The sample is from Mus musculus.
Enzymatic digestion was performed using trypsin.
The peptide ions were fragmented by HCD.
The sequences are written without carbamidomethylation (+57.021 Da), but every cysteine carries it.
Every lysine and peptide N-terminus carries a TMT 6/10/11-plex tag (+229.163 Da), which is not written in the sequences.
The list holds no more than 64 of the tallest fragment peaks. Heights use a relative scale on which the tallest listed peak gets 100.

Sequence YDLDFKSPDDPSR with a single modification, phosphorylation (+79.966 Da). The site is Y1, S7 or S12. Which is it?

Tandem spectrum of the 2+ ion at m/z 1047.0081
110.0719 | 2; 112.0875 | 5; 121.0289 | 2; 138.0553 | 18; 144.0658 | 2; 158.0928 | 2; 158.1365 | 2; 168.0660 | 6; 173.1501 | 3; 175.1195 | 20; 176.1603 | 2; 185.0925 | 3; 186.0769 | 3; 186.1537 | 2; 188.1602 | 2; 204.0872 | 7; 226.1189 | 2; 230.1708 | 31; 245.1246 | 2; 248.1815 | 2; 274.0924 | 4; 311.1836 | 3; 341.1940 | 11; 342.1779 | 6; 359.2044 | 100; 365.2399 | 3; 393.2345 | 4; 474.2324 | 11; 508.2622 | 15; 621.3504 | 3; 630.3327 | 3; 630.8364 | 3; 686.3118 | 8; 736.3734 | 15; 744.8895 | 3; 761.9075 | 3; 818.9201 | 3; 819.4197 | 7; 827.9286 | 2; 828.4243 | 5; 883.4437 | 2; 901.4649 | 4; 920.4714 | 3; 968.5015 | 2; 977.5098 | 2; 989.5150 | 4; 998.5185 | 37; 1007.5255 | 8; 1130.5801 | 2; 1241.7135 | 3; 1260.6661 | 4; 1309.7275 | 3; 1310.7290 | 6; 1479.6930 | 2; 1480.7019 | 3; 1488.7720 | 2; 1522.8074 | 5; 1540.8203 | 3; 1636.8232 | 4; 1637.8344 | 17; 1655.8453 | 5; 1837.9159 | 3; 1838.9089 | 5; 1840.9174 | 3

Localization to S7 is in line with y3 at 359.2044, y4 at 474.2324 and y6 at 686.3118; localization to S12 is not. When tested against b1 at 393.2345, b2 at 508.2622 and b4 at 736.3734, the placement at S7 holds and the placement at Y1 does not. S7 carries the modification: YDLDFKS(ph)PDDPSR.

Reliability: 99%
Explained peaks:
359.2044,y3
230.1708,intact tag
175.1195,y1
736.3734,b4
508.2622,b2
341.1940,y3-H2O
474.2324,y4
686.3118,y6
342.1779,y3-NH3
112.0875,Imm-R-NH3
393.2345,b1
1636.8232,b10-H3PO4
818.9201,b10-H3PO4^2
630.8364,y9-H3PO4^2 13C
1309.7275,b7-H3PO4
365.2399,a1
621.3504,b3
630.3327,y9-H3PO4^2
185.0925,int(PS)
158.0928,y1-NH3
245.1246,y2-NH3
883.4437,b5